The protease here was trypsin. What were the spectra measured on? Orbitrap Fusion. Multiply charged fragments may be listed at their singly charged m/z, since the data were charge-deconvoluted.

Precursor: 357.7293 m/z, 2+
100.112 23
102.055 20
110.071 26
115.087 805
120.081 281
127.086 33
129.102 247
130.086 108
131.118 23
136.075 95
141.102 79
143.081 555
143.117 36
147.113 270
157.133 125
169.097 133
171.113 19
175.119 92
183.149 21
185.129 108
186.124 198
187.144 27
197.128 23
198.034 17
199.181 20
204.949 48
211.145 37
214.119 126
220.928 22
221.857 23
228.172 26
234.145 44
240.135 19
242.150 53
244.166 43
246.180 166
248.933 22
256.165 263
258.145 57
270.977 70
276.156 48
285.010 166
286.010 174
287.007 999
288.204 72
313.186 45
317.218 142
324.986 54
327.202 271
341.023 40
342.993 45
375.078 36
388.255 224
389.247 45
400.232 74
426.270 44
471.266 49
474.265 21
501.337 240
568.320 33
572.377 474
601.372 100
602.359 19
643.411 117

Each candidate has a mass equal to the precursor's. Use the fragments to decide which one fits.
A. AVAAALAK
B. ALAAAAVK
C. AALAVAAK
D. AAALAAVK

D, i.e. AAALAAVK. Ion matches (b and y): 5 for A, 8 for B, 8 for C and 10 for D.

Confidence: firm
Annotation: 115.087 (a2); 129.102 (y1-H2O); 130.086 (y1-NH3); 143.081 (b2); 143.117 (AV-CO internal); 147.113 (y1); 157.133 (AL-CO internal); 171.113 (AV internal); 185.129 (AL internal); 186.124 (a3); 214.119 (b3); 228.172 (y2-H2O); 242.150 (AAV internal); 246.180 (y2); 256.165 (AAL internal); 317.218 (y3); 327.202 (b4); 388.255 (y4); 501.337 (y5); 572.377 (y6); 643.411 (y7)